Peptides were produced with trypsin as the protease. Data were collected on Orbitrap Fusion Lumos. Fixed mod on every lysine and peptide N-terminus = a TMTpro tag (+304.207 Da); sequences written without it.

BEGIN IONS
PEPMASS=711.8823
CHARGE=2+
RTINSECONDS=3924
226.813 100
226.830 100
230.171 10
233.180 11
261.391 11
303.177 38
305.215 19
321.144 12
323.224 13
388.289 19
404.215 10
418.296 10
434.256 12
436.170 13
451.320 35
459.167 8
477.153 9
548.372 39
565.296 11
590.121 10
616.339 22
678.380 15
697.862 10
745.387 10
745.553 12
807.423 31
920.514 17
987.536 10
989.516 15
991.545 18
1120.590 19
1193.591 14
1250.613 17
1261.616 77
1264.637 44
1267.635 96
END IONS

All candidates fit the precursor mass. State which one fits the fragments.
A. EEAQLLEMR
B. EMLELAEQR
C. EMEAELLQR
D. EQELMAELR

Option B, EMLELAEQR. Tally of matched b and y ions: 2 for A, 11 for B, 5 for C and 2 for D.

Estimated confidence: 99%
Peak assignments: 303.177 y2, 807.423 b4, 616.339 y5, 305.215 intact tag, 1120.590 b7, 991.545 b6, 920.514 b5, 678.380 b3, 989.516 y8, 434.256 b1, 565.296 b2, 745.387 y6